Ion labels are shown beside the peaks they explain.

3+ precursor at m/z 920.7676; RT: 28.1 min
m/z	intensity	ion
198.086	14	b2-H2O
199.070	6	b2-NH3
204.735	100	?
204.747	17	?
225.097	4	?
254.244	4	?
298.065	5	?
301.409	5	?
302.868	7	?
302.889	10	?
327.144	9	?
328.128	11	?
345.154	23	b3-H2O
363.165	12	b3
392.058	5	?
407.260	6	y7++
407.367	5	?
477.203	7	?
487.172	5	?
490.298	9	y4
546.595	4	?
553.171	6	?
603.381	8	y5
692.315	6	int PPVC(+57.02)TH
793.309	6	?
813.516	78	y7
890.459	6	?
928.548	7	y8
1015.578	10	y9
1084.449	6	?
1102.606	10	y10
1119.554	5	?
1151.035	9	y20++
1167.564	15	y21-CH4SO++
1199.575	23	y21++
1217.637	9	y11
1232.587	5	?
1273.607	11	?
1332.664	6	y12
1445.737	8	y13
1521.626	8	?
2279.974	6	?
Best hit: QSFPPVC(+57.02)THNM(+15.99)LDDSSDPILTTIR 90%
Modifications: carbamidomethylation on C7 and oxidation on M11; Elemental formula: C117H186N32O41S2; Precursor error: -3.1 ppm; Bonds covered: 11 of 23; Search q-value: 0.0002; Protein: Glycogen [starch] synthase, muscle (Gys1, Q9Z1E4); Protein positions: 438-461; Protein's organism: Mus musculus; Neutral mass: 2759.281 Da

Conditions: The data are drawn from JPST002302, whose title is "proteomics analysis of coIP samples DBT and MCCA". Organism: Mus musculus. Sample conditions: genotype: wild type; treatment: anti-DBT antibody pull-down. Digested with trypsin. Instrument = Q Exactive; fragmentation = HCD.